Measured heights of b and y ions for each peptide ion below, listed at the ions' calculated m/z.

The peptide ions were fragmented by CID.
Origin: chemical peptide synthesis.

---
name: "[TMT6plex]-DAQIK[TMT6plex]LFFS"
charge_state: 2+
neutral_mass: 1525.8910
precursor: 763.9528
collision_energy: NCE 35
mz: [345.1971, 416.2343, 507.8210, 544.2928, 564.3631, 637.8973, 657.3769, 711.4315, 870.5287, 983.6127, 1014.6348, 1111.6713, 1127.7189, 1182.7084]
ab: [13, 4, 30, 11, 34, 100, 8, 82, 10, 6, 2, 4, 2, 12]
label: ["b1", "b2", "b5 2+", "b3", "b6 2+", "b7 2+", "b4", "b8 2+", "y5", "y6", "b5", "y7", "b6", "y8"]

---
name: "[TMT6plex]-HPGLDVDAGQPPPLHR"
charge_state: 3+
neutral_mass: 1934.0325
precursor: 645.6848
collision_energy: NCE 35
mz: [261.6610, 310.1874, 312.1779, 358.7137, 367.2291, 375.2108, 425.2619, 451.2538, 482.2585, 486.7723, 517.7770, 521.3033, 522.3147, 544.2858, 546.2878, 593.8200, 610.3171, 619.3674, 634.3874, 658.8434, 707.3698, 716.4202, 736.3862, 749.4144, 784.9126, 812.4382, 844.4788, 848.4828, 880.9677, 901.5002, 963.5097, 1034.5469, 1091.5682, 1219.6268]
ab: [1, 5, 2, 29, 6, 5, 5, 2, 18, 4, 16, 1, 7, 3, 14, 7, 100, 14, 8, 4, 2, 64, 2, 4, 4, 2, 5, 3, 7, 4, 5, 2, 3, 12]
label: ["y4 2+", "y5 2+", "y2", "y6 2+", "b1", "b5 2+", "y3", "y8 2+", "b7 2+", "y9 2+", "b8 2+", "b3", "y4", "y10 2+", "b9 2+", "y11 2+", "b10 2+", "y5", "b4", "b11 2+", "b12 2+", "y6", "y14 2+", "b5", "y15 2+", "b14 2+", "y7", "b6", "b15 2+", "y8", "b7", "b8", "b9", "b10"]

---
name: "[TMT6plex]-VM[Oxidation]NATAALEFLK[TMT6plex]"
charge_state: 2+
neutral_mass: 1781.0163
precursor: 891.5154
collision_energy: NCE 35
mz: [376.2757, 489.3598, 636.4282, 765.4708, 949.5920, 1020.6291, 1121.6768, 1146.6027]
ab: [67, 33, 100, 33, 67, 33, 33, 67]
label: ["y1", "y2", "y3", "y4", "y6", "y7", "y8", "b9"]

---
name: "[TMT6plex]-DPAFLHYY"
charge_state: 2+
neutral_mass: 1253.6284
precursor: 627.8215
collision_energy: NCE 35
mz: [345.1445, 442.2499, 455.7528, 482.2034, 513.2870, 537.2845, 595.2875, 660.3555, 773.4395, 910.4984]
ab: [17, 12, 100, 11, 2, 59, 2, 10, 54, 19]
label: ["y2", "b2", "b6 2+", "y3", "b3", "b7 2+", "y4", "b4", "b5", "b6"]

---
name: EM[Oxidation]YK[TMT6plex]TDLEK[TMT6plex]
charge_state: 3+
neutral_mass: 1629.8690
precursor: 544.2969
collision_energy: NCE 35
mz: [309.7048, 367.2183, 376.2757, 399.2069, 417.7422, 449.7307, 505.3183, 507.2442, 563.7863, 596.3711, 618.4024, 628.3075, 733.4293, 751.4205, 797.4065, 834.4770, 898.4542, 1013.4811]
ab: [4, 5, 67, 6, 20, 27, 100, 92, 16, 6, 75, 16, 74, 1, 39, 42, 1, 1]
label: ["y3 2+", "y4 2+", "y1", "b4 2+", "y5 2+", "b5 2+", "y2", "b6 2+", "b7 2+", "y6 2+", "y3", "b8 2+", "y4", "y8 2+", "b4", "y5", "b5", "b6"]

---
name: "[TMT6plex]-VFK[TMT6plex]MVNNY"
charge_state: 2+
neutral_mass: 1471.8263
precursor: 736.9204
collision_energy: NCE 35
mz: [296.1241, 329.2386, 410.1670, 476.3070, 482.8063, 499.2705, 509.2354, 532.3406, 572.8047, 589.3620, 640.2759, 646.3835, 833.5649, 964.6054, 997.5338, 1063.6738, 1144.6022, 1177.7168]
ab: [1, 22, 2, 9, 46, 1, 2, 43, 2, 100, 3, 98, 12, 16, 14, 17, 41, 6]
label: ["y2", "b1", "y3", "b2", "b4 2+", "y6 2+", "y4", "b5 2+", "y7 2+", "b6 2+", "y5", "b7 2+", "b3", "b4", "y6", "b5", "y7", "b6"]

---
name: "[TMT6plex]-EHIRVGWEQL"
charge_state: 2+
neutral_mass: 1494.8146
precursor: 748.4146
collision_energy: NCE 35
mz: [260.1605, 359.2128, 389.2031, 432.7663, 444.2403, 461.2770, 496.2717, 500.7823, 554.3167, 569.3118, 575.2824, 609.3558, 618.8380, 632.3038, 682.8672, 731.3723, 765.4569, 864.5253, 887.4734, 921.5468, 1000.5574, 1107.6261, 1137.6163, 1236.6687]
ab: [1, 19, 1, 3, 1, 3, 17, 2, 9, 3, 2, 14, 80, 3, 100, 9, 7, 4, 16, 4, 13, 5, 32, 7]
label: ["y2", "b1", "y3", "b5 2+", "y7 2+", "b6 2+", "b2", "y8 2+", "b7 2+", "y9 2+", "y4", "b3", "b8 2+", "y5", "b9 2+", "y6", "b4", "b5", "y7", "b6", "y8", "b7", "y9", "b8"]

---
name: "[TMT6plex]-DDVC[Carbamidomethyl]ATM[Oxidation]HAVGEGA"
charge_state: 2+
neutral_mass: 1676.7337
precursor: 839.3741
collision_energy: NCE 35
mz: [345.1971, 432.2089, 460.2241, 503.2460, 559.2925, 588.2548, 609.7657, 623.7733, 640.3049, 673.3076, 701.8182, 719.3232, 766.3395, 787.3403, 790.3603, 794.8503, 888.3880, 891.4080, 959.4251, 1038.4434, 1119.4558, 1175.5023, 1218.5242, 1246.5394, 1333.5511]
ab: [6, 6, 21, 4, 8, 60, 19, 88, 12, 92, 31, 8, 100, 6, 15, 21, 4, 19, 2, 29, 4, 12, 8, 10, 4]
label: ["b1", "y5", "b2", "y6", "b3", "b8 2+", "y12 2+", "b9 2+", "y7", "b10 2+", "b11 2+", "b4", "b12 2+", "y8", "b5", "b13 2+", "y9", "b6", "y10", "b7", "y11", "b8", "y12", "b9", "y13"]

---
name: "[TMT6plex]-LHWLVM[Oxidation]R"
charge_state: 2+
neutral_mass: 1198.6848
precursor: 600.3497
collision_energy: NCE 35
mz: [175.1190, 322.1544, 343.2543, 360.6967, 390.2419, 421.2228, 429.2262, 439.7761, 480.3132, 513.2938, 534.3068, 666.3925, 720.3862, 779.4766, 857.4451, 878.5450, 1025.5803]
ab: [13, 4, 97, 5, 15, 10, 10, 27, 69, 35, 26, 21, 48, 36, 100, 46, 31]
label: ["y1", "y2", "b1", "y5 2+", "b4 2+", "y3", "y6 2+", "b5 2+", "b2", "b6 2+", "y4", "b3", "y5", "b4", "y6", "b5", "b6"]

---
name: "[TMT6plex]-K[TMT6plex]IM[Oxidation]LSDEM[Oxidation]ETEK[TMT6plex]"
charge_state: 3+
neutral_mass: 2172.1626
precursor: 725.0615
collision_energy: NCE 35
mz: [376.2757, 505.3183, 581.8489, 606.3660, 646.3702, 784.4092, 1011.4866]
ab: [33, 33, 100, 67, 67, 33, 67]
label: ["y1", "y2", "b6 2+", "y3", "b7 2+", "b9 2+", "y6"]

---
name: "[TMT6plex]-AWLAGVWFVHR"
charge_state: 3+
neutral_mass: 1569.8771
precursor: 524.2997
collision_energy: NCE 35
mz: [175.1190, 279.6610, 301.2073, 312.1779, 372.7007, 411.2463, 422.2348, 450.7456, 486.2641, 487.2866, 542.8062, 558.3147, 600.3707, 635.8458, 671.4078, 698.8900, 728.4293, 744.3940, 827.4977, 843.4624, 900.4839, 971.5210, 1013.5770, 1084.6051, 1160.6454, 1259.7139]
ab: [19, 12, 3, 21, 72, 64, 17, 22, 17, 16, 7, 84, 27, 3, 31, 34, 94, 100, 90, 4, 11, 2, 10, 2, 1, 2]
label: ["y1", "y4 2+", "b1", "y2", "y5 2+", "y3", "y6 2+", "y7 2+", "y8 2+", "b2", "y9 2+", "y4", "b3", "y10 2+", "b4", "b10 2+", "b5", "y5", "b6", "y6", "y7", "y8", "b7", "y9", "b8", "b9"]

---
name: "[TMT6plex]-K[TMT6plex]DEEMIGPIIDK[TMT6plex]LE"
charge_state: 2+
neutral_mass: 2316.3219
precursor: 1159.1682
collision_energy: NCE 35
mz: [587.4281, 618.4024, 631.3467, 702.4550, 733.4293, 736.4152, 743.9230, 792.9572, 831.4976, 846.5134, 850.4707, 865.9578, 959.5975, 960.5402, 1029.0996, 1056.6503, 1085.6416, 1091.5807, 1113.6716, 1204.6648, 1226.7557, 1261.6863, 1357.7963, 1358.7390, 1471.8231, 1486.8389, 1584.9071, 1615.8815, 1699.9341, 1730.9083]
ab: [21, 97, 5, 87, 20, 7, 2, 3, 18, 18, 13, 2, 7, 49, 99, 30, 100, 47, 95, 68, 19, 31, 23, 23, 19, 11, 19, 29, 72, 9]
label: ["b1", "y3", "b7 2+", "b2", "y4", "b9 2+", "y11 2+", "b10 2+", "b3", "y5", "b11 2+", "y13 2+", "y6", "b4", "b12 2+", "y7", "b13 2+", "b5", "y8", "b6", "y9", "b7", "y10", "b8", "b9", "y11", "b10", "y12", "b11", "y13"]

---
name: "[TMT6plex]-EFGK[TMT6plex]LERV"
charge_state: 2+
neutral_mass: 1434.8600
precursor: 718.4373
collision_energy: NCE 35
mz: [274.1874, 359.2128, 403.2299, 437.2896, 460.7839, 465.8003, 506.2812, 516.3140, 517.3259, 539.3345, 563.3027, 581.8472, 659.8978, 873.5719, 920.5605, 930.5934, 1033.6447, 1077.6617, 1162.6873]
ab: [10, 14, 2, 1, 2, 1, 6, 4, 7, 46, 2, 16, 100, 2, 5, 9, 5, 21, 27]
label: ["y2", "b1", "y3", "y5 2+", "b4 2+", "y6 2+", "b2", "y4", "b5 2+", "y7 2+", "b3", "b6 2+", "b7 2+", "y5", "b4", "y6", "b5", "y7", "b6"]